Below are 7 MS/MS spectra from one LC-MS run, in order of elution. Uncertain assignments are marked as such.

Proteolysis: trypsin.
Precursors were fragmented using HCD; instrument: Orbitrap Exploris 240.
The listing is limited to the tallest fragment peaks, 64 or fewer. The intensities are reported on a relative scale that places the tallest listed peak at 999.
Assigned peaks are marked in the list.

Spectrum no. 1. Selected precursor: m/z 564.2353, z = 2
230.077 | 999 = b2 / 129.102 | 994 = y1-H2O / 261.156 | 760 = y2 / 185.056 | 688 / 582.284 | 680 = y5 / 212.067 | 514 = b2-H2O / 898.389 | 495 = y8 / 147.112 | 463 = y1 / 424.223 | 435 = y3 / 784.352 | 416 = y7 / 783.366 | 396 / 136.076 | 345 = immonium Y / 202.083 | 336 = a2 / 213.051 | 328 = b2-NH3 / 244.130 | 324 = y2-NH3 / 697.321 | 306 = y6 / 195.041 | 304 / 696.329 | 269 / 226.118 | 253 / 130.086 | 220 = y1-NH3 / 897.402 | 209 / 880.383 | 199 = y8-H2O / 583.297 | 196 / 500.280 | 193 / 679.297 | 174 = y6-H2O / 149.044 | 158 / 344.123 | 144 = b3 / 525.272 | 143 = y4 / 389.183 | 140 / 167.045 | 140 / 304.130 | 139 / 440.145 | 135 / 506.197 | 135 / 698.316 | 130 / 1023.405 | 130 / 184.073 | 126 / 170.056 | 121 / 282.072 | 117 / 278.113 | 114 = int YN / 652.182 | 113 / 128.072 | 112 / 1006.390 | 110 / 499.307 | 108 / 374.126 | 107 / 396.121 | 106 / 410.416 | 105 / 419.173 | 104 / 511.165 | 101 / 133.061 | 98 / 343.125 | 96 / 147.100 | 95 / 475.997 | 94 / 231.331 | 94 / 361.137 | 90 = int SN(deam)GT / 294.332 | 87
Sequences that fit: {"DNNSN(deam)GTYNK": "95%"}

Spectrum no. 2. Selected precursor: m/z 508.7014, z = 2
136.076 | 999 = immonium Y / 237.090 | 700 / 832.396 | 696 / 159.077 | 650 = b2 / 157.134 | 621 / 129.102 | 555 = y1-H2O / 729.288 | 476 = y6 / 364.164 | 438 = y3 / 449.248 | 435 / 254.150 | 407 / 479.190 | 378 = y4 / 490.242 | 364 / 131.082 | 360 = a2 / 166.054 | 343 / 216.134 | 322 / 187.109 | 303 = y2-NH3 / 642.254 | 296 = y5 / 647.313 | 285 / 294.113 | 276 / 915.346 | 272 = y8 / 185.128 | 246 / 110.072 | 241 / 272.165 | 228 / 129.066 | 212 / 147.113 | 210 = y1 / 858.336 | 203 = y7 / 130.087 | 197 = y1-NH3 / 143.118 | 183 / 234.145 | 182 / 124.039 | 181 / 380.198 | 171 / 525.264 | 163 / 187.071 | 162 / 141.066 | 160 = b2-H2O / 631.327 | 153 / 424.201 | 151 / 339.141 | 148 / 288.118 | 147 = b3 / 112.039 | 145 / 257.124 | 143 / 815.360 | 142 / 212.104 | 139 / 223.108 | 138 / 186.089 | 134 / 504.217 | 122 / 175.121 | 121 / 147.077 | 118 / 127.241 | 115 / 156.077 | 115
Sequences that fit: {"TGESYDC(cam)GK": "99%"}

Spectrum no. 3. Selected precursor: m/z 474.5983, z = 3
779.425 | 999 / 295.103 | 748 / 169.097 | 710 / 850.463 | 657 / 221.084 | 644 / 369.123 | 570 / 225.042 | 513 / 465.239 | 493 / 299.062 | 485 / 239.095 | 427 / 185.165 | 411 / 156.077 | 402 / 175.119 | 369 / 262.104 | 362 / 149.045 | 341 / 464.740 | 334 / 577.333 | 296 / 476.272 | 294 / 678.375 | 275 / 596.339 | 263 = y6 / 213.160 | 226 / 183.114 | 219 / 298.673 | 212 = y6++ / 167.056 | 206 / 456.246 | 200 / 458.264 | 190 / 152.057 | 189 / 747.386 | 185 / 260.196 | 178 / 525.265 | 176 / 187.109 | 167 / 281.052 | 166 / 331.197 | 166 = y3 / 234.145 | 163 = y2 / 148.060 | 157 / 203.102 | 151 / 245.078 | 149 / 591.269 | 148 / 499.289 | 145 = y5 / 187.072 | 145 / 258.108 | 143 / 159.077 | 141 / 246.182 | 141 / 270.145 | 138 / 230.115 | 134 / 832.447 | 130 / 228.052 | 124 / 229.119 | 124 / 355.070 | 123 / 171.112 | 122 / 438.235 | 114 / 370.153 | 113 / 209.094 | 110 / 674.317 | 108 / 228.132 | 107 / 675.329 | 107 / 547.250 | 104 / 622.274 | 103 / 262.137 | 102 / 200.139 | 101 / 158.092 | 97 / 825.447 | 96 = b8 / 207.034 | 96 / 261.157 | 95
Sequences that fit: {"KKEEAPAAPPAPSK at M+1": "30%", "anything else": "70%"}

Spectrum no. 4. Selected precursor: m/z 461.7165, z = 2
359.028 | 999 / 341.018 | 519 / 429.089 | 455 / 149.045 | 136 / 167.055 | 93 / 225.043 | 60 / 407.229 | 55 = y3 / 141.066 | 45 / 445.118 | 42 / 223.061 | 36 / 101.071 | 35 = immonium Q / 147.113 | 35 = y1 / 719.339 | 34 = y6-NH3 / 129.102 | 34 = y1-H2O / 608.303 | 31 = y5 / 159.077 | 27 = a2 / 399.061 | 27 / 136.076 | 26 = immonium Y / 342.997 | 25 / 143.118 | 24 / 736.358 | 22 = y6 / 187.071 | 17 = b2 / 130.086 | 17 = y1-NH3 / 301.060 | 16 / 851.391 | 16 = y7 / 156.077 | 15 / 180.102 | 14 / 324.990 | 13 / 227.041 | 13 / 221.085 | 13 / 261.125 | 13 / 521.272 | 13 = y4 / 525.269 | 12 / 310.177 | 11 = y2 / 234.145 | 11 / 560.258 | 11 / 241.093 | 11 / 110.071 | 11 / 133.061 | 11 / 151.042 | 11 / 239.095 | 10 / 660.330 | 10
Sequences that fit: {"ADQSNPYK": "90%"}

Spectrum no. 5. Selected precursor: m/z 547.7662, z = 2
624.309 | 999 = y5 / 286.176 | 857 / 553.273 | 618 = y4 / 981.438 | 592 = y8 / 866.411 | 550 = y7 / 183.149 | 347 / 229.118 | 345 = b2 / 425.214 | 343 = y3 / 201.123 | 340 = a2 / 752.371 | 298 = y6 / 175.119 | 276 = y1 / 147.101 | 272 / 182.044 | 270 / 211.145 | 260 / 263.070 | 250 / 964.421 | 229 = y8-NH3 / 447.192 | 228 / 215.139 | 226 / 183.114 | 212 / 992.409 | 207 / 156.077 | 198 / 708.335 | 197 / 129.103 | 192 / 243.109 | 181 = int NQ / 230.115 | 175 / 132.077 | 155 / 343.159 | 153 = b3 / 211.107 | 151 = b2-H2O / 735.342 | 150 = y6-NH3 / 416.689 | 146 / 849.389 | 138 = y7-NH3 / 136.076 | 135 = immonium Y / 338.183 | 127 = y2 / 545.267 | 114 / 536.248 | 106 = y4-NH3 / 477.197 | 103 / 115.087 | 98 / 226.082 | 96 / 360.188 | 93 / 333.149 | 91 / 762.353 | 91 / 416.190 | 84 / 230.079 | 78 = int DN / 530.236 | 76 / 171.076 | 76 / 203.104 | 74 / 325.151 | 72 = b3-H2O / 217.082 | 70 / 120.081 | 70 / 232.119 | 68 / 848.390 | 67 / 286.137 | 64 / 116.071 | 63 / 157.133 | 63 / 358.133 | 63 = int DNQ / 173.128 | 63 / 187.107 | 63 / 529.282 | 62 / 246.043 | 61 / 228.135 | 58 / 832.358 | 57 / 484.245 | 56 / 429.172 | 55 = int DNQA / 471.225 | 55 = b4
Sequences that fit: {"LDNQAQSYR": "75%", "anything else": "25%"}

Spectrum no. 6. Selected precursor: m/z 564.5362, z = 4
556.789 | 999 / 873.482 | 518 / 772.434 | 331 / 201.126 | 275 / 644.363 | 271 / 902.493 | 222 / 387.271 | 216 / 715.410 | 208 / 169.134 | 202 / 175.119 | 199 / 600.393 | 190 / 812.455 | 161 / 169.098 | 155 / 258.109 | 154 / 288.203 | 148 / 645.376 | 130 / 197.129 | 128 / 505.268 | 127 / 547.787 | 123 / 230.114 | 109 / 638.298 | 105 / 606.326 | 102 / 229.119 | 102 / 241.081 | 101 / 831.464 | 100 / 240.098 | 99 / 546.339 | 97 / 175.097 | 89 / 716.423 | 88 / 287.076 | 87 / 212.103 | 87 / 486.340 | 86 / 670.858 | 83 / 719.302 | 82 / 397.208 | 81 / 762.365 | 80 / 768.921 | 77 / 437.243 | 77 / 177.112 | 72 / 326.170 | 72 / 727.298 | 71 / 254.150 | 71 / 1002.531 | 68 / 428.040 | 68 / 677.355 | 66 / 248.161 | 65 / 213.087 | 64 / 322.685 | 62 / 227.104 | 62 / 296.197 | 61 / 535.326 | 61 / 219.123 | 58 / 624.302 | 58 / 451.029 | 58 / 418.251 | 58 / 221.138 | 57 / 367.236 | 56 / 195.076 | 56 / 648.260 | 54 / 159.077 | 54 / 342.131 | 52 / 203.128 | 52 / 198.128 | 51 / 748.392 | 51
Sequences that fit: not identified

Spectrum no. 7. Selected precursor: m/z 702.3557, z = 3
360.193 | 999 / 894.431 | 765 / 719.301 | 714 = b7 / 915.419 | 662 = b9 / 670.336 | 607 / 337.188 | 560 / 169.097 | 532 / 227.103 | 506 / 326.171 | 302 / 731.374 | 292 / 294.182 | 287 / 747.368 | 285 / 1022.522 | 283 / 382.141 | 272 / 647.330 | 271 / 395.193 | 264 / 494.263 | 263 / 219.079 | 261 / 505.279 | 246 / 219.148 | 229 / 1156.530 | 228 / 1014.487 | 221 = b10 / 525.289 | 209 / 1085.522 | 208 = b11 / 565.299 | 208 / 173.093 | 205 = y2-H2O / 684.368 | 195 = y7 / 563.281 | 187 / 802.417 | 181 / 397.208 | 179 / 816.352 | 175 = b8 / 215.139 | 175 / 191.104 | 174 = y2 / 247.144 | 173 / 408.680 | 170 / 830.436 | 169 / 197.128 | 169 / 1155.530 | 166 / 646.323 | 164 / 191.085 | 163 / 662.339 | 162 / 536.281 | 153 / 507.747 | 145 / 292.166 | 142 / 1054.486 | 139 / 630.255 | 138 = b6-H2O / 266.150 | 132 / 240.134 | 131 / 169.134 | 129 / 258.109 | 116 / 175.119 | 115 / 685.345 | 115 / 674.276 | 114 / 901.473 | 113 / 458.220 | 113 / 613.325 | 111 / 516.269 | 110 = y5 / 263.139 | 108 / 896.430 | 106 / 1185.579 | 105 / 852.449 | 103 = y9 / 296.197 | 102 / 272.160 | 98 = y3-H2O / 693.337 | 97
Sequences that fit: {"FGQEDAAPVVAPAPAPAPEVAT": "90%"}